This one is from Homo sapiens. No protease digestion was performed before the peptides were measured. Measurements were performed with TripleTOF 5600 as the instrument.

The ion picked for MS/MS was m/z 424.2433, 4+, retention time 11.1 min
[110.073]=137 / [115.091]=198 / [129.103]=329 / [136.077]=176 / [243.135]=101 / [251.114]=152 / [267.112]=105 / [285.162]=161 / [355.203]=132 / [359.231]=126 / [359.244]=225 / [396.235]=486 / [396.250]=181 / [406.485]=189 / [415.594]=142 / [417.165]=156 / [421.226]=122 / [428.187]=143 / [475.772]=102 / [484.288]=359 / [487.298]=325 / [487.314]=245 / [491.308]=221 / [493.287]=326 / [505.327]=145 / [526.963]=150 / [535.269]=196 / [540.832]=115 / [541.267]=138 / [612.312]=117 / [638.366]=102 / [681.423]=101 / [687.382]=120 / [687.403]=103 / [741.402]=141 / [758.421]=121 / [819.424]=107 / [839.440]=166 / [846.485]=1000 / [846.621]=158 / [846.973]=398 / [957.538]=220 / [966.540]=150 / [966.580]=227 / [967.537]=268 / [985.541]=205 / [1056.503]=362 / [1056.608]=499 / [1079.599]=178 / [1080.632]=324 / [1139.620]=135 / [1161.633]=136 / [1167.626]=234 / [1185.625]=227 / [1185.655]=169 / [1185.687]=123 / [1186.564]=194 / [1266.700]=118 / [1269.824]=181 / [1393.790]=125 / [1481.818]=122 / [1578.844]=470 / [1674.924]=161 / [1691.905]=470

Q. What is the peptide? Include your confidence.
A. [Gln->pyro-Glu]-QRKLEAARAAEQLRA
P(correct): 0.99
Other contenders: none close

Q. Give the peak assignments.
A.
- y10, 1056.608
- b3, 396.235
- y9-18(2+), 484.288
- y9(2+), 493.287
- y4, 487.298
- y9-18, 967.537
- y11-18, 1167.626
- y11, 1185.625
- y3, 359.244
- b4-18, 491.308
- y9, 985.541
- b2-17, 251.114
- y7-17, 741.402
- b6(2+), 355.203
- y7, 758.421
- y6, 687.382
- b5, 638.366

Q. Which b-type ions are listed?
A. b3, b5 and b6.

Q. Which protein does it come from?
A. HLA class I histocompatibility antigen, C alpha chain (HLA-C, P10321), residues 168 to 182.

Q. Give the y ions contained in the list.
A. y3, y4, y6, y7, y9, y10 and y11.

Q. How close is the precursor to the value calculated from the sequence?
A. The calculated value is m/z 424.2419, and the resulting error is +3.4 ppm.